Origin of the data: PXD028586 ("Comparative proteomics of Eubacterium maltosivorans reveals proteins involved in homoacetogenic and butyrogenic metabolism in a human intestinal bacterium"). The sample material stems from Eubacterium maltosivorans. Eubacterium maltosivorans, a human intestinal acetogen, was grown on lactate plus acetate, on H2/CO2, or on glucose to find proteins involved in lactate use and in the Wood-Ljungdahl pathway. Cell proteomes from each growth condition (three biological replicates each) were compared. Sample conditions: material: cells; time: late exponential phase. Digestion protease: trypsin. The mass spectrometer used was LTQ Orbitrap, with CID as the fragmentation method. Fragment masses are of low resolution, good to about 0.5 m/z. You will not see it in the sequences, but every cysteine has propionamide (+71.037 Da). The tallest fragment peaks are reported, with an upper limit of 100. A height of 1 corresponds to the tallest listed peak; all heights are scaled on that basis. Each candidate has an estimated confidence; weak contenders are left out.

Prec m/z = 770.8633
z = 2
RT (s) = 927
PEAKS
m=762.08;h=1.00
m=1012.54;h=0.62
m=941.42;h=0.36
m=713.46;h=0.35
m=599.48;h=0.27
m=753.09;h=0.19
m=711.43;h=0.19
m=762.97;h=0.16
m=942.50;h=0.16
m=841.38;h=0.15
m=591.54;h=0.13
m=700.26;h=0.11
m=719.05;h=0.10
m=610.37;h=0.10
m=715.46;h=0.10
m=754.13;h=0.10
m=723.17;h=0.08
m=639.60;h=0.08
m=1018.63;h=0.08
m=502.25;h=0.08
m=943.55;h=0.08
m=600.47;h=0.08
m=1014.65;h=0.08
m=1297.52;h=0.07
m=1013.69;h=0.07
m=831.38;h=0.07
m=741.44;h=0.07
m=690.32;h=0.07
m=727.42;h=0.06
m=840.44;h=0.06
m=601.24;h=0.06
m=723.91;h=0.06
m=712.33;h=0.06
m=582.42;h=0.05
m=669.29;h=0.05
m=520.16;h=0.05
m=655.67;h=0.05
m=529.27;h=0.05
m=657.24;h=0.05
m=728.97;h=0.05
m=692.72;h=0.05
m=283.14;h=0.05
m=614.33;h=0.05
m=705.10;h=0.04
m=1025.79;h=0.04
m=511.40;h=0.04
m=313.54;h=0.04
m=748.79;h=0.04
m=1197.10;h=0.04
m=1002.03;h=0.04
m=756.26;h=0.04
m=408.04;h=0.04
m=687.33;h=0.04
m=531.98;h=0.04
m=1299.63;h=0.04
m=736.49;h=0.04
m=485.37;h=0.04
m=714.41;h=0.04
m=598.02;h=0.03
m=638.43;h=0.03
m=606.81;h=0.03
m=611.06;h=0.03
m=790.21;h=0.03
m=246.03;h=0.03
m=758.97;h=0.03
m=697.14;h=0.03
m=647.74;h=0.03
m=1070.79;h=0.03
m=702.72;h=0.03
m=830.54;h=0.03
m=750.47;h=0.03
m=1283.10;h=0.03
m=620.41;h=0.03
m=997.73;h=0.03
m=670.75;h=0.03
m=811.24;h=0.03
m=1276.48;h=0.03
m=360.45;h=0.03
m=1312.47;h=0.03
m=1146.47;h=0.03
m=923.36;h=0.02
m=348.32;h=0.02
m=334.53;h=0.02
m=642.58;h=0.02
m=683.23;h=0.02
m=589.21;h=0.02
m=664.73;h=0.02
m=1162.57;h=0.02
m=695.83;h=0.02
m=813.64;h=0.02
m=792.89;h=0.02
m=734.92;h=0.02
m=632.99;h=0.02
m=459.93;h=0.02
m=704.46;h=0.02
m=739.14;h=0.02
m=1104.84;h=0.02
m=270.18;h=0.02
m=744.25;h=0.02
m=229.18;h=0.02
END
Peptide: DIDGKATETSYNAR 0.99
Chemical formula: C63H101N19O26; Calculated monoisotopic mass: 1539.7165 Da; Bond coverage: 9 of 13; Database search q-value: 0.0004; Precursor neutral mass: 1539.712 Da; Stretches of unproven order: I2-D3, G4-K5, N12-R14
Matched peaks:
610.37	y5
711.43	y6
840.44	y7
941.42	y8
1012.54	y9
599.48	y11++
713.46	y13++
529.27	b5
830.54	b8
1018.63	b10
591.54	b11++
511.40	b5-H2O
582.42	b6-H2O
762.08	p-H2O++
712.33	y6 M+1
942.50	y8 M+1
1013.69	y9 M+1